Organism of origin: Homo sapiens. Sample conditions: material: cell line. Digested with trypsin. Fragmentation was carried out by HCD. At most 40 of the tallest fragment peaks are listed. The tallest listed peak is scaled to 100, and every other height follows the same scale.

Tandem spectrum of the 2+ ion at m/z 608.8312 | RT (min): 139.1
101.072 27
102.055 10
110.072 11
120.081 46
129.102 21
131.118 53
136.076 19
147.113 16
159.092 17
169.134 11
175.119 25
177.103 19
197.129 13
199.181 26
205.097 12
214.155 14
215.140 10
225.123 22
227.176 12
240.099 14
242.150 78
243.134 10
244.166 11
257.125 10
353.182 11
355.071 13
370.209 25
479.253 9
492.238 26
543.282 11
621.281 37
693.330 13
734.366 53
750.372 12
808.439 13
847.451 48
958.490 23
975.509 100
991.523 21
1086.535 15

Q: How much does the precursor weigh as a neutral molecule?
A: 1215.648 Da, i.e. (m/z − 1.00728) × 2.

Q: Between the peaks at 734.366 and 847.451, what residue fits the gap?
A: The distance between the peaks is 113.085, which fits the residue mass of leucine or isoleucine (L/I), 113.084.

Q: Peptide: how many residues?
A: Peptide length = 9 residues.

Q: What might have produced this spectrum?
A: LQQLLEWMR
P(correct): 0.99
Not ruled out: n/a

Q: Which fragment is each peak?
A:
- 101.072: immonium Q
- 102.055: immonium E
- 159.092: immonium W
- 175.119: y1
- 199.181: internal LL-CO
- 214.155: a2
- 215.140: internal LE-CO
- 225.123: b2-NH3
- 227.176: internal LL
- 242.150: b2
- 243.134: internal LE
- 257.125: internal QQ
- 353.182: b3-NH3
- 370.209: b3
- 479.253: y7-H2O++
- 492.238: y3
- 543.282: y8-H2O++
- 621.281: y4
- 734.366: y5
- 847.451: y6
- 958.490: y7-NH3
- 975.509: y7
- 1086.535: y8-NH3

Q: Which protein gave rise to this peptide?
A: Ras-associating and dilute domain-containing protein (RADIL, Q96JH8), residues 674 to 682.

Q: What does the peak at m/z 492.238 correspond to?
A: At m/z 492.238: y3, corresponding to the last 3 residues (WMR), charge 1+.